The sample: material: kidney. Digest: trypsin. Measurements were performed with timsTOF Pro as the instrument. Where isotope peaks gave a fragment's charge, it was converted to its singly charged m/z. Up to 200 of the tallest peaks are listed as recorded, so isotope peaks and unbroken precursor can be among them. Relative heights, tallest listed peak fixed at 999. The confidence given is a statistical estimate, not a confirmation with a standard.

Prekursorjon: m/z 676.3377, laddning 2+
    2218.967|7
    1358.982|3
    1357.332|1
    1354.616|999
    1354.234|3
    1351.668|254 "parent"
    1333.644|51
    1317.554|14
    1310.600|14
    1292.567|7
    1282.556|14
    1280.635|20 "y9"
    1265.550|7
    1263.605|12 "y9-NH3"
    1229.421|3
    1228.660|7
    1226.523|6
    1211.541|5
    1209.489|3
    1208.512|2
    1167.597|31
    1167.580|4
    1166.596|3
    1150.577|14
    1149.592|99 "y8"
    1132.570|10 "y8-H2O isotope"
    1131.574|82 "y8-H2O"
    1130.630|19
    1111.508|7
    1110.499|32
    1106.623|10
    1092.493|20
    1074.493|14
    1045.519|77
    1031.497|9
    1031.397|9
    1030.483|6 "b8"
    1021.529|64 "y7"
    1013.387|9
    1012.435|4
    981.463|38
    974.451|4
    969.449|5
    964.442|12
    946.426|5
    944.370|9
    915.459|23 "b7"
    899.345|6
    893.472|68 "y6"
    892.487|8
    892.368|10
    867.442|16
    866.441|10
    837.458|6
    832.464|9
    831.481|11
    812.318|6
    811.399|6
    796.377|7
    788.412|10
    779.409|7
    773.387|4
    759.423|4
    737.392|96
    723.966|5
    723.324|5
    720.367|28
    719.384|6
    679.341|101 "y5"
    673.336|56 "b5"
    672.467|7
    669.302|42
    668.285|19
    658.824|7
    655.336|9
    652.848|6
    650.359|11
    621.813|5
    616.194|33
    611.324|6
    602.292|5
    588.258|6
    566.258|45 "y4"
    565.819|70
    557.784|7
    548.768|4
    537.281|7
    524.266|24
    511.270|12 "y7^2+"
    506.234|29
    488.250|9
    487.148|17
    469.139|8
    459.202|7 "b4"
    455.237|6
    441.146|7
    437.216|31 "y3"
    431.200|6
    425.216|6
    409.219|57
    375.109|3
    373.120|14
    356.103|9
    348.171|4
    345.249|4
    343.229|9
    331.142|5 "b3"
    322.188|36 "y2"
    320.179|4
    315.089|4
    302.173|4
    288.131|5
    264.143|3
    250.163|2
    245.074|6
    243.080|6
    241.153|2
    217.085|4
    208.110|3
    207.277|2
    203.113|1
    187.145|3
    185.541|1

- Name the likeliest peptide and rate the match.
  AMQQK(+86.04)LEDFR (confidence 0.90)

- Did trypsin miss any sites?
  Missed sites: 0.

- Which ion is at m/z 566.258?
  mz=566.258; ion=y4; description=the last 4 residues (EDFR), charge 1+

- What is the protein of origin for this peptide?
  Alpha-actinin-1 (Actn1, Q7TPR4), residues 308 to 317.

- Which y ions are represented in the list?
  y2, y3, y4, y5, y6, y7, y8 and y9.